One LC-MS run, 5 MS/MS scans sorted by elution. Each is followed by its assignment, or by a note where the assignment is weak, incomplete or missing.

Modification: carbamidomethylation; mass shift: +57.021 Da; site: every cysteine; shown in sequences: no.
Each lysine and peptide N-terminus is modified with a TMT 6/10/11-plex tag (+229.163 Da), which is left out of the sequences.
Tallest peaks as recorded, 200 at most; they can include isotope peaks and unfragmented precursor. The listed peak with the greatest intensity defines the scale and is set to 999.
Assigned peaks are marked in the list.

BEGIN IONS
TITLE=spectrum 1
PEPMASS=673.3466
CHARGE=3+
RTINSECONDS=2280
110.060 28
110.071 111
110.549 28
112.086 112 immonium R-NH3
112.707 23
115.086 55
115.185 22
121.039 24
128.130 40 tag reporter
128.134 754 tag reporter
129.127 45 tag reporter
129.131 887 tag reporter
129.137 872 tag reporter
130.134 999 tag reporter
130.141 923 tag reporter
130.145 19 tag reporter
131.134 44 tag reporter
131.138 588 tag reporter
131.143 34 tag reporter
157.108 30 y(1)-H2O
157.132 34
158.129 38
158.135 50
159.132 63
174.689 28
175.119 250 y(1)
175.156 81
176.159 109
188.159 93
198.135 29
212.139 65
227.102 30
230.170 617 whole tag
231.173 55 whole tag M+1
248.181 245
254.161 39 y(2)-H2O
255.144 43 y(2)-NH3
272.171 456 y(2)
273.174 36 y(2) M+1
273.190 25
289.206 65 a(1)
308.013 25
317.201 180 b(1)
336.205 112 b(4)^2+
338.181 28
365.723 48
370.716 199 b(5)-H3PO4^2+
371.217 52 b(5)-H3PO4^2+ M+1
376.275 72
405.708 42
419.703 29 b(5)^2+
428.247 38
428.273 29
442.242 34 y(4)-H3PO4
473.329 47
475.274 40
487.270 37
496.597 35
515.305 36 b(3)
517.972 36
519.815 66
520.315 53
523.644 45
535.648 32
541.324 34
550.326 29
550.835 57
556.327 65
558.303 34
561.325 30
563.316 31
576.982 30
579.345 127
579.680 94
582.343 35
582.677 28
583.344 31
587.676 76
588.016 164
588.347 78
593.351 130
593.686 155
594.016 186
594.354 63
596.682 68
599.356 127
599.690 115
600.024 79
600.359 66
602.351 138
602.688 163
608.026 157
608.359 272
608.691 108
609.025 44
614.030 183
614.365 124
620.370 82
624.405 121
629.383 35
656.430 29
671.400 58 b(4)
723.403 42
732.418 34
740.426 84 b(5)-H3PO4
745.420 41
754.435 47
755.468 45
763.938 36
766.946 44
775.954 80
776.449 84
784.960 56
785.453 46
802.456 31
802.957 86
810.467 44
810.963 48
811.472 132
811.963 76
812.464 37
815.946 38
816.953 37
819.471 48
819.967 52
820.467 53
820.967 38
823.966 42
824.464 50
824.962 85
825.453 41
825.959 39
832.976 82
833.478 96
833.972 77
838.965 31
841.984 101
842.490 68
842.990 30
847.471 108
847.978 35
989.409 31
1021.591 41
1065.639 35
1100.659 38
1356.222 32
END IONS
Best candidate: SPTRS(ph)PSVKTS(ph)PR
Reliability: 0.90
Alternatives: SPTRS(ph)PSVKT(ph)SPR 0.05
The site of the modification is ambiguous.
Elemental formula: C74[13C]8H144N22[15N]2O30P2
Precursor mass error: +0.8 ppm

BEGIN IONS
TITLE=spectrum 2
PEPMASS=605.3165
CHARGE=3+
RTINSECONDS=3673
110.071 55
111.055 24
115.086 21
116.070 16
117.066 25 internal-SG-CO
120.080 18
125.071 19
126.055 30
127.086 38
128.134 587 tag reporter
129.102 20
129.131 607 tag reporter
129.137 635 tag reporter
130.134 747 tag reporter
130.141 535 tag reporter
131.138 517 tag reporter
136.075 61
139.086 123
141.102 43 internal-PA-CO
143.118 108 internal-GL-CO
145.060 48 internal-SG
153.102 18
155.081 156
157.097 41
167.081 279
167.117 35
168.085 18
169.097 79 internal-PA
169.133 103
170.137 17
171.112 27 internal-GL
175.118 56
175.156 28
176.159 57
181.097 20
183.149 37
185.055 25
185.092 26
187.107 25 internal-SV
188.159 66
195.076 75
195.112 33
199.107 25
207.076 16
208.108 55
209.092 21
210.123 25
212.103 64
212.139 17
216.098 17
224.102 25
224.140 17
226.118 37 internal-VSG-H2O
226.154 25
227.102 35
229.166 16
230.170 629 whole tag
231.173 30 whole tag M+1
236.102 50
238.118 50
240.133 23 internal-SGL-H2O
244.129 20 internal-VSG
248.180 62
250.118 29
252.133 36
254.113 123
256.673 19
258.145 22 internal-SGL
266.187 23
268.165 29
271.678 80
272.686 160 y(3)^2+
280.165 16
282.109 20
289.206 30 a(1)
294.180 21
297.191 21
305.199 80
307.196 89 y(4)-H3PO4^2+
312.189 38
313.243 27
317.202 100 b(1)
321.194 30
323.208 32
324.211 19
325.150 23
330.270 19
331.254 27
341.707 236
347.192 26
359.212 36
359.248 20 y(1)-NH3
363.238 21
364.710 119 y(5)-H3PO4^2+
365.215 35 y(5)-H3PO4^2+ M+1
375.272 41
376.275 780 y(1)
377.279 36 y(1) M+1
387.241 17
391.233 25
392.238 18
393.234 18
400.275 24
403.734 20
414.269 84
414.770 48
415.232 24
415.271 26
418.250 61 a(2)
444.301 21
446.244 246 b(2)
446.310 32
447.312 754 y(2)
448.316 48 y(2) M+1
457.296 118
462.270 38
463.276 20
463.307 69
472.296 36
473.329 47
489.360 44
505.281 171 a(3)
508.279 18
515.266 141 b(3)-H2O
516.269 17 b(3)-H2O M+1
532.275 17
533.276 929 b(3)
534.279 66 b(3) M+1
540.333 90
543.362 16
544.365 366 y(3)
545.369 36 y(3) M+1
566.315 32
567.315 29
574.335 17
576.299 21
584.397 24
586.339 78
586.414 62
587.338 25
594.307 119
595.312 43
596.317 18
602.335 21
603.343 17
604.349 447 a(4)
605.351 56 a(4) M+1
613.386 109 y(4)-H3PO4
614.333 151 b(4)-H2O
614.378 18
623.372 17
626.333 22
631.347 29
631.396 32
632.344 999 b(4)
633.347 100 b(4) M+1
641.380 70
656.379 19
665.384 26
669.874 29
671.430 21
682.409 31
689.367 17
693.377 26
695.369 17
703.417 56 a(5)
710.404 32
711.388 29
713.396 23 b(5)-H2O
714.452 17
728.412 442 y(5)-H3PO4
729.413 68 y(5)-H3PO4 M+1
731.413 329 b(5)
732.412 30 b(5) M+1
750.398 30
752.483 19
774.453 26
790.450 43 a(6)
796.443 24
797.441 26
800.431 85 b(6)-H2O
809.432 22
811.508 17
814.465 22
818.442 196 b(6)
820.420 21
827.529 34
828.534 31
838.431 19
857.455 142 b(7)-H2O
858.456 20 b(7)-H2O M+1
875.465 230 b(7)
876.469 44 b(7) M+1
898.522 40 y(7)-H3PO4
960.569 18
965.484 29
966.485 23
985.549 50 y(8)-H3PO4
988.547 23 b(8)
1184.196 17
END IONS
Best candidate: SESVVSGLDS(ph)PAK
Reliability: 0.99
Elemental formula: C69[13C]8H131N16[15N]2O29P
Precursor mass error: +0.0 ppm

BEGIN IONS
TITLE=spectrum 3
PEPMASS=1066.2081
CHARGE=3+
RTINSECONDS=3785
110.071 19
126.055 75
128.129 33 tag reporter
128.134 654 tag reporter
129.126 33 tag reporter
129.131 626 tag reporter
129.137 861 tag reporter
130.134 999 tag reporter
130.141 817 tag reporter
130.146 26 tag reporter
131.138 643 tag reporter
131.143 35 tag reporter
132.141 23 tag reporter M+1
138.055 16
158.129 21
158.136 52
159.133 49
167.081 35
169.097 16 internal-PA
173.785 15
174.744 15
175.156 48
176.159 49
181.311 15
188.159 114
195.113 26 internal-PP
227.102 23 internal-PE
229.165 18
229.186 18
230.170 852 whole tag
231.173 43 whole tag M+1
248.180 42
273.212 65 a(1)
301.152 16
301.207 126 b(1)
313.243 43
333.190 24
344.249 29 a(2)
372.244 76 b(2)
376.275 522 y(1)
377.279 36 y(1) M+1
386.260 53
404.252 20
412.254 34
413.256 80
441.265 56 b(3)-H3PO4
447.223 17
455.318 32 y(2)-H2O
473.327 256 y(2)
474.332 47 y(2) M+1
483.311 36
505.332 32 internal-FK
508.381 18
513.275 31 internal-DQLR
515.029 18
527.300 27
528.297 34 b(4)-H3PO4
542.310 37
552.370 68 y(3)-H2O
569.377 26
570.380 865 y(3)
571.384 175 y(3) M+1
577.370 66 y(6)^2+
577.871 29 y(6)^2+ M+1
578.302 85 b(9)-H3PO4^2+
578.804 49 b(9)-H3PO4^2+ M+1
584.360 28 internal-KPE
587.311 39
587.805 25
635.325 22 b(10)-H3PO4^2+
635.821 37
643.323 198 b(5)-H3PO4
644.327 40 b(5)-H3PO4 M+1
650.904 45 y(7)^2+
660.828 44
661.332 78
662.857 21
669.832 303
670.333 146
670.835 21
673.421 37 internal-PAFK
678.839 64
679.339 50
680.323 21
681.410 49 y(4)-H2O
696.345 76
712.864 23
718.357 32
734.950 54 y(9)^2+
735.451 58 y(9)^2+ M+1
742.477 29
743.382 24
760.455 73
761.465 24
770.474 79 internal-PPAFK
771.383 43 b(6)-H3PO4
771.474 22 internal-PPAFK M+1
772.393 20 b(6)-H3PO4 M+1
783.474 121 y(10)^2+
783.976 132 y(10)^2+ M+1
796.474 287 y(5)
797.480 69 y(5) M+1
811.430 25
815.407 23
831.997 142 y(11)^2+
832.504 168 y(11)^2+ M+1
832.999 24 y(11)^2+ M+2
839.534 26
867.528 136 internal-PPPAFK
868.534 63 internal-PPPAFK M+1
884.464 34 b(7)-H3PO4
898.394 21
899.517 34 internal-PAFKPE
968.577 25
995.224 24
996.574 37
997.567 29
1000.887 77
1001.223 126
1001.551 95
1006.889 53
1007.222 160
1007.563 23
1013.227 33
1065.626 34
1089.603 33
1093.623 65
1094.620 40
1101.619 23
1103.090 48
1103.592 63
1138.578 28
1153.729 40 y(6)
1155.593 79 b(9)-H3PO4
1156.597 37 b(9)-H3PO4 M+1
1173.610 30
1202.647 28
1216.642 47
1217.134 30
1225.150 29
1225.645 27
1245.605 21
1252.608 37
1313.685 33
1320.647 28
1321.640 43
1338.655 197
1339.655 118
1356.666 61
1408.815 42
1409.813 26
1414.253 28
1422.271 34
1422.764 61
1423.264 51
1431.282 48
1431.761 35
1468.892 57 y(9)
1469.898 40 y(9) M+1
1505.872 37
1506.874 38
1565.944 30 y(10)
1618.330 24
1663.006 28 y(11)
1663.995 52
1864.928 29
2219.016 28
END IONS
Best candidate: AAS(ph)SDQLRDNS(ph)PPPAFKPEPPK
Reliability: 0.60
Alternatives: AASS(ph)DQLRDNS(ph)PPPAFKPEPPK 0.35
The site of the modification is ambiguous.

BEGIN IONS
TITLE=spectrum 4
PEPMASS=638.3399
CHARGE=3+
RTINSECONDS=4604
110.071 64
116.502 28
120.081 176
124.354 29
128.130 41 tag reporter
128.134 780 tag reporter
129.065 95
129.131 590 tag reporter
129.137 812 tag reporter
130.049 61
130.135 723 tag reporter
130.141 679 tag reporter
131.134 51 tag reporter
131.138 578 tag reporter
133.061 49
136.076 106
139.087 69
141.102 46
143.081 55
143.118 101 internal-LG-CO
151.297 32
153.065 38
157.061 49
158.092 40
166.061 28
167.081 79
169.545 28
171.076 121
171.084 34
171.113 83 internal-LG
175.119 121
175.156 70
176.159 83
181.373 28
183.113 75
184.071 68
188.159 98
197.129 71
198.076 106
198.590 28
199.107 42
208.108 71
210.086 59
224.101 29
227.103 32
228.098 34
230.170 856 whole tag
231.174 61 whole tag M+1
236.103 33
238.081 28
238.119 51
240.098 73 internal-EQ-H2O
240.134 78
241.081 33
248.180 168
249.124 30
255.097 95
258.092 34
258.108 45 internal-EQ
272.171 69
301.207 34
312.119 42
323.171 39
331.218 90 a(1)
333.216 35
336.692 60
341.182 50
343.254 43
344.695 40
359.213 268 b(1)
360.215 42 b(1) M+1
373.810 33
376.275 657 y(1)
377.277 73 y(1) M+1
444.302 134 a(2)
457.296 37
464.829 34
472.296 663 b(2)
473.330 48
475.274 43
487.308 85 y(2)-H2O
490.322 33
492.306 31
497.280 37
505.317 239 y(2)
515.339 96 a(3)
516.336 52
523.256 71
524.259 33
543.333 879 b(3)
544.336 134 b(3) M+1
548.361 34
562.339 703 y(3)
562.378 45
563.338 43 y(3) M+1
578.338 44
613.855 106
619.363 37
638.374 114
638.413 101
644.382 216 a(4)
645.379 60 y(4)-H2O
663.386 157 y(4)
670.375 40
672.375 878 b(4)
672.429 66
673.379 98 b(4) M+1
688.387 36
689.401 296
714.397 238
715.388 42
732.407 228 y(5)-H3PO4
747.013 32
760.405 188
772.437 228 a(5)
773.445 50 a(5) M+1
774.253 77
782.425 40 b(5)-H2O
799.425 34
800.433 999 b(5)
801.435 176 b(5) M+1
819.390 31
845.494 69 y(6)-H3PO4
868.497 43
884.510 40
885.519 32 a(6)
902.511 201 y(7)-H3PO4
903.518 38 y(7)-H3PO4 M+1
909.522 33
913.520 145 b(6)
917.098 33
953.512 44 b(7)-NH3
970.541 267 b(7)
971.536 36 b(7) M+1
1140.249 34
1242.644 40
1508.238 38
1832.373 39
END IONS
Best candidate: ELAEQLGLS(ph)TGEK
Reliability: 0.99
Elemental formula: C74[13C]8H140N17[15N]2O30P
Precursor mass error: +1.0 ppm

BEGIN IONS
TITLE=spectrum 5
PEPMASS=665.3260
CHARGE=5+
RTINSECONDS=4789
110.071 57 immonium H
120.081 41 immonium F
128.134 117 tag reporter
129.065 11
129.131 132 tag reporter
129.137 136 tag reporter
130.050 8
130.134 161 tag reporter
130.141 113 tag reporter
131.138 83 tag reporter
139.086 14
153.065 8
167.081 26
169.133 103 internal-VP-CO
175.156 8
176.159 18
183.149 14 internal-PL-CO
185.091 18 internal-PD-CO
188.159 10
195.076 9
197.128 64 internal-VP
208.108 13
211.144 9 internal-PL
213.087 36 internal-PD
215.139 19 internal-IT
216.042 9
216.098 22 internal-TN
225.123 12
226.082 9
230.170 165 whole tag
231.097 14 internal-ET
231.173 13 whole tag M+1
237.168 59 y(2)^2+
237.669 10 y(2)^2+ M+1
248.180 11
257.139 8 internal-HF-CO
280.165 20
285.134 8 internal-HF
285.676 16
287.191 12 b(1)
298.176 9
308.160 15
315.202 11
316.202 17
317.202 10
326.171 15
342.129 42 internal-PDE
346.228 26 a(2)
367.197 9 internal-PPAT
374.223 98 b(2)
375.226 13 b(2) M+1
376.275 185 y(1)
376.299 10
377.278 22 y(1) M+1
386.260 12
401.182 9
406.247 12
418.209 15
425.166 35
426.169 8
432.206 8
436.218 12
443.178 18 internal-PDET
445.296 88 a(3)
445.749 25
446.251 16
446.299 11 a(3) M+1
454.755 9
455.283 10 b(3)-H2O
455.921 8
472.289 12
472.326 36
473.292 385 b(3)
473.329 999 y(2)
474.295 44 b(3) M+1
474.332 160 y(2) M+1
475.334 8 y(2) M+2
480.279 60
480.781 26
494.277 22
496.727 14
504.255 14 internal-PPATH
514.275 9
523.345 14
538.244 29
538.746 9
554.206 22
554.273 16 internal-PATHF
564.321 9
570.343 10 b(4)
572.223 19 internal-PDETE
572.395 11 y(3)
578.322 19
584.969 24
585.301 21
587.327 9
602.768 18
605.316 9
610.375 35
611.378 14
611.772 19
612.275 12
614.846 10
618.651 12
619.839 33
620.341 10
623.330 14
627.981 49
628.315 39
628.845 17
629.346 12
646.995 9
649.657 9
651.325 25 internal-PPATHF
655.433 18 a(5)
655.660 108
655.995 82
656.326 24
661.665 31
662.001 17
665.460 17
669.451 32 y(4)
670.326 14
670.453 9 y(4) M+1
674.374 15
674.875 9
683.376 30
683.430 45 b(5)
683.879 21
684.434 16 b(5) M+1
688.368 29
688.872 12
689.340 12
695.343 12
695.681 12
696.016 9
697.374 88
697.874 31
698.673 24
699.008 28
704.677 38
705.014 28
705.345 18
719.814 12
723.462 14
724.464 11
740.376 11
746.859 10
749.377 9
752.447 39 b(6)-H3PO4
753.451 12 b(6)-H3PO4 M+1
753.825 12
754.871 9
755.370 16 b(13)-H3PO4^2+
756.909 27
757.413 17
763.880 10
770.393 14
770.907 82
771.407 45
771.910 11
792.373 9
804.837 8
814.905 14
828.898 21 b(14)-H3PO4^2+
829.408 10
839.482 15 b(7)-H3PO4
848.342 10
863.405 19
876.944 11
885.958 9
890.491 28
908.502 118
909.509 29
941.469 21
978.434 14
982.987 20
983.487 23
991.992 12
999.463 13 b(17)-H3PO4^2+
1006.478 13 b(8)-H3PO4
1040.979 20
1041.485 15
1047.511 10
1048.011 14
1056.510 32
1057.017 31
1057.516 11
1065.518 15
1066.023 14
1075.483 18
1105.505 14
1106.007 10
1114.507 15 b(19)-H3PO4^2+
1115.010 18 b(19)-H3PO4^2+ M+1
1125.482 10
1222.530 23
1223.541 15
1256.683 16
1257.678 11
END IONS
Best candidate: GSVPLS(ph)SS(ph)PPATHFPDETEITNPVPK
Reliability: 0.50
Alternatives: GSVPLSS(ph)S(ph)PPATHFPDETEITNPVPK 0.35; GSVPLSSS(ph)PPAT(ph)HFPDETEITNPVPK 0.05
The site of the modification is ambiguous.

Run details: Organism: Homo sapiens. Tryptic phosphopeptides enriched by Fe(III)-IMAC, TMT 10-plex labeled, mixed, high pH C18 fractionated; nano LC-MS/MS on Q Exactive, MS2-based TMT quantitation. Conditions of this sample: material: biliary tract cancer cells; strain: KKU-213; time: 30 min; extract: Fe(III)-IMAC phosphopeptide enrichment. enzyme=trypsin. The instrument used was Q Exactive.